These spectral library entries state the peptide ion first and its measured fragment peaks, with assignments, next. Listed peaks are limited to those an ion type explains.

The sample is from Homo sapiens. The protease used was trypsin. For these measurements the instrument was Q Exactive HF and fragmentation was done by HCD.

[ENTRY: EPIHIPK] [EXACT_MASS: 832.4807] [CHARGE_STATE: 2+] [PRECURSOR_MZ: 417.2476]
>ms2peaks
86.097 [100] [imm L/I]; 70.066 [45] [imm P]; 477.247 [43] [b4]; 244.167 [35] [y2]; 84.082 [12] [imm K-NH3];
110.072 [12] [imm H]; 147.113 [12] [y1]; 129.103 [8] [y1-H2O]
END
Chance of being right: 0.85

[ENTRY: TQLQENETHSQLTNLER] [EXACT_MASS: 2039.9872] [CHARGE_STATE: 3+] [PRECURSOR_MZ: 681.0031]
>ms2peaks
230.113 [100] [b2]; 960.508 [75] [y8]; 175.119 [48] [y1]; 1097.577 [40] [y9]; 873.470 [31] [y7];
632.335 [30] [y5]; 745.420 [27] [y6]; 212.102 [23] [b2-H2O]; 531.290 [21] [y4]; 1198.611 [19] [y10];
325.186 [15] [b3-H2O]; 549.280 [13] [y9 2+]; 841.397 [12] [y14-NH3 2+]; 202.118 [12] [a2]; 304.160 [12] [y2];
343.199 [12] [b3]; 776.870 [11] [y13-H2O 2+]; 1441.676 [10] [y12]; 906.443 [10] [y15 2+]; 213.087 [8] [b2-NH3];
600.308 [7] [b5]; 158.093 [7] [y1-NH3]
END
Chance of being right: 0.99

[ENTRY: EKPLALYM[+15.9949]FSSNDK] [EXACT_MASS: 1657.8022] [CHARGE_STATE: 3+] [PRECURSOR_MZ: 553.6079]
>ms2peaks
129.102 [100] [y1-H2O]; 136.076 [94] [imm Y]; 697.315 [69] [y6]; 120.081 [66] [imm F]; 550.244 [49] [y5];
282.182 [42] [internal PLA]; 240.134 [41] [b2-H2O]; 183.149 [39] [internal PL-CO]; 147.113 [30] [y1]; 463.217 [27] [y4];
844.352 [25] [y7]; 634.392 [25] [b6-H2O]; 211.144 [22] [internal PL]; 780.350 [14] [y7-CH4SO]; 652.399 [10] [b6];
130.086 [9] [y1-NH3]; 395.264 [9] [internal PLAL]; 376.184 [9] [y3]; 262.143 [7] [y2]
END
Chance of being right: 0.99